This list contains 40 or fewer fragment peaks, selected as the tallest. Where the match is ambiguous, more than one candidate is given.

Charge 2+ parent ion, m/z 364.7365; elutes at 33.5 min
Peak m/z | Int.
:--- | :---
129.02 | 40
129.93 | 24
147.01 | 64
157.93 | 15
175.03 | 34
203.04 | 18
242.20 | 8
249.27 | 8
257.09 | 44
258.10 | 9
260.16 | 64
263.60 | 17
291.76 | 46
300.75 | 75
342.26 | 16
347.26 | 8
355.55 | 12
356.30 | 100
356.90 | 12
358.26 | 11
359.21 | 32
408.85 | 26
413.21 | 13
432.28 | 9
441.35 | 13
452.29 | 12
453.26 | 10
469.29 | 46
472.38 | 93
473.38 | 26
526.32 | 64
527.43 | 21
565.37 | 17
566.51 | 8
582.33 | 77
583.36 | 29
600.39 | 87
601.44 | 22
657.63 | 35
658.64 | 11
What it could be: {"AGQIVIK": 0.99}
Calculated monoisotopic mass: 727.4592 Da
Precursor error: -1.1 ppm
Share of listed intensity explained: 58%
Bond coverage: 5 of 6
From protein: Fibroblast growth factor 22 (GIV78, Q5GAD8)
Position in protein: 62-68
Organism: Grouper iridovirus
Fragment ions:
147.01: y1+
260.16: y2+
359.21: y3+
472.38: y4+
600.39: y5+
300.75: y5++
129.02: b2+
257.09: b3+
469.29: b5+
582.33: b6+
242.20: y2-H2O+
452.29: b5-NH3+
565.37: b6-NH3+
342.26: y3-NH3+ or a4+
355.55: prec-H2O++
473.38: y4+ isotope
566.51: b6-NH3+ isotope
601.44: y5+ isotope

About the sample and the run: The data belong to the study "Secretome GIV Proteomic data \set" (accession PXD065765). The specimen is from Grouper iridovirus. Three biological replicates of infected-cell supernatant were analysed; no uninfected control runs are included. Experimental condition: strain: grouper kidney (GK) cell line; material: culture supernatant (secretome); treatment: Grouper iridovirus infection; dose: MOI 0.1; time: 24 hours post infection; extract: 0.1 µm filtered, 3 kDa concentrated supernatant proteins. The protease here was trypsin. The mass spectrometer used was LTQ Orbitrap Velos, with CID as the fragmentation method. Low-resolution MS/MS; allow 0.5 m/z on fragment masses.